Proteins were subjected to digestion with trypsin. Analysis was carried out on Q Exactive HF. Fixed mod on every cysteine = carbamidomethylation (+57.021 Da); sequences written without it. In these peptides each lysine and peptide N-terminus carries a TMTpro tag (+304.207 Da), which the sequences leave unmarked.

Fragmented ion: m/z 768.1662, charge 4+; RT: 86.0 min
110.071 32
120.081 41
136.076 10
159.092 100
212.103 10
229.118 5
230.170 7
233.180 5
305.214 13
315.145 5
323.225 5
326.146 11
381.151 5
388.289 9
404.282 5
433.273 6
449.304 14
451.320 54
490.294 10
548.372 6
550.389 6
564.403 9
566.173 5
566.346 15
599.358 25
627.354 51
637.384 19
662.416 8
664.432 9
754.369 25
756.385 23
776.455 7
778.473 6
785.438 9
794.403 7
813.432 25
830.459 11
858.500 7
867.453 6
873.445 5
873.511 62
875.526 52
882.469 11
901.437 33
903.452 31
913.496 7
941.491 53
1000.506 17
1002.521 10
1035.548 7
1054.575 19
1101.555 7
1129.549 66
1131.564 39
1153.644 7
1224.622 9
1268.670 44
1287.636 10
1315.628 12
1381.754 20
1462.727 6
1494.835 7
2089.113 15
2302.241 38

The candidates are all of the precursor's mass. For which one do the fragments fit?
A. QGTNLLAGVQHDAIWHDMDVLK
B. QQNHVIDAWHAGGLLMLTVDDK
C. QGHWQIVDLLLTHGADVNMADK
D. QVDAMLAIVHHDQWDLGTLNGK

C
Matched b and y ions by option: 4 for A, 3 for B, 18 for C and 4 for D.

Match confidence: 99%
Assigned peaks:
110.07,immonium H
159.09,immonium W
229.12,int DL
305.21,tag ion
315.15,int WQ
381.15,int HGAD
433.27,b1
451.32,y1
490.29,b2
566.35,y2
599.36,a3
627.35,b3
637.38,y3
785.44,a4
813.43,b4
882.47,y5
913.50,a5
941.49,b5
1054.58,b6
1153.64,b7
1224.62,y9
1268.67,b8
1381.75,b9
1462.73,y11
1494.84,b10
2089.11,b16
2302.24,b18